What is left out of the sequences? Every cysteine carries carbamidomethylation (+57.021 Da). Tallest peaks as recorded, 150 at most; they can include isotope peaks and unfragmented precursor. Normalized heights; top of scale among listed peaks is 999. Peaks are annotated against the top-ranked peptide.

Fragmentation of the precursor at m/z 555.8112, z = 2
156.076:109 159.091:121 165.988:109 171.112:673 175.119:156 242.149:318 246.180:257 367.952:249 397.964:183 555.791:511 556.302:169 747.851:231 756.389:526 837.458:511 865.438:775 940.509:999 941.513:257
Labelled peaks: 246.180 -> y2, 756.389 -> y6, 940.509 -> y8, 171.112 -> b2, 242.149 -> b3, 865.438 -> b8, 941.513 -> y8 M+1
Proposed sequence: AVALVYPEVK, carrying a sodium ion in place of a proton (+21.982 Da) at an undetermined site (confidence 40%)
Measured neutral mass: 1109.608 Da

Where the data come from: Recorded for this sample: organism: Synechococcus sp; material: cells; medium: Aquil synthetic seawater. Digested with trypsin. Spectrometer: Q Exactive.